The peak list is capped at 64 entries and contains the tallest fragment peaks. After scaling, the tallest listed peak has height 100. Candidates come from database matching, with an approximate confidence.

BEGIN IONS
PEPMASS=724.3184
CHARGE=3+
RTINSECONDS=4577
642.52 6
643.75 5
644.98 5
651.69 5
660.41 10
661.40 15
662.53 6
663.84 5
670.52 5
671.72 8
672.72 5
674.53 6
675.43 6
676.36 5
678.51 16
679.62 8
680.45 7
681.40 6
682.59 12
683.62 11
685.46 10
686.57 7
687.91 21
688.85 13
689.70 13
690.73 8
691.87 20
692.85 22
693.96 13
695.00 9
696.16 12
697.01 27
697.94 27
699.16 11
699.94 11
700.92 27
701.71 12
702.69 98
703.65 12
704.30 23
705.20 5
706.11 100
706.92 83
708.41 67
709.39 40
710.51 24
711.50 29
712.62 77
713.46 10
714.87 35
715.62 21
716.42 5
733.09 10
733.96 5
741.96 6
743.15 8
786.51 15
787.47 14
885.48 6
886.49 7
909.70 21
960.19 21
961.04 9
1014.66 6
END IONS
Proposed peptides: not identified
Observed mass: 2169.933 Da

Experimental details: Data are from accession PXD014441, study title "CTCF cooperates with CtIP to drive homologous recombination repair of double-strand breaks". Sample origin: Homo sapiens. Recorded for this sample: strain: HEK293T; material: cells; genotype: transient expression of SFB-tagged CTCF; treatment: untreated; dose: 0 Gy; extract: SFB tandem affinity pull-down (streptavidin, S-protein), in-gel trypsin digest. Cleavage enzyme: trypsin. Data were collected with CID fragmentation on Orbitrap Fusion Lumos. Expect fragment mass errors of up to 0.5 m/z.